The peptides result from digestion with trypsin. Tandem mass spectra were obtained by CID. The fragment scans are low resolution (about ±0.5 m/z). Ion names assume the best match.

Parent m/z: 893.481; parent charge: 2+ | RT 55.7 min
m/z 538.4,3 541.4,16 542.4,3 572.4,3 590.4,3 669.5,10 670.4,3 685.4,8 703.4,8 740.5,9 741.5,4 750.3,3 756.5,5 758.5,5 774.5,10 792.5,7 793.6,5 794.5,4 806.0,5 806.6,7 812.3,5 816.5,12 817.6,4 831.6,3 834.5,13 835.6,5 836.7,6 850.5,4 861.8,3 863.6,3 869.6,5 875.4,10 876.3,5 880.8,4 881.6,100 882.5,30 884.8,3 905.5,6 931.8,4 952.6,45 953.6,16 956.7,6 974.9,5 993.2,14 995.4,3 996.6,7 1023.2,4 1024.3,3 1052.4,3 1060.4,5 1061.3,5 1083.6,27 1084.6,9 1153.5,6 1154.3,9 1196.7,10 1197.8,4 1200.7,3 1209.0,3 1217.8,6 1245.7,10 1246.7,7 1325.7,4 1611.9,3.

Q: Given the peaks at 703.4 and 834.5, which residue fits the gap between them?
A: The spacing comes out at 131.1. That corresponds to methionine (M), residue mass 131.0.

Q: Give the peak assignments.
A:
541.4  y5
669.5  y6 +Q
881.6  y8 +PD
952.6  y9 +A
1083.6  y10 +M
1196.7  y11 +I
590.4  b5
703.4  b6 +I
834.5  b7 +M
905.5  b8 +A
1245.7  b11 +PDQ
1611.9  b15
863.6  y8-H2O
572.4  b5-H2O
685.4  b6-H2O
816.5  b7-H2O
670.4  y6 isotope
817.6  b7-H2O isotope
835.6  b7 isotope
882.5  y8 isotope
953.6  y9 isotope
1084.6  y10 isotope
1197.8  y11 isotope
1246.7  b11 isotope

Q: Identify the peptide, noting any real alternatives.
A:
#1 FTVLEIMAPDQPGLVR 0.99

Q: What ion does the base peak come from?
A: At m/z 881.6: y8, corresponding to the last 8 residues (PDQPGLVR), charge 1+.

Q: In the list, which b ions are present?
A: b5, b6, b7, b8, b11 and b15.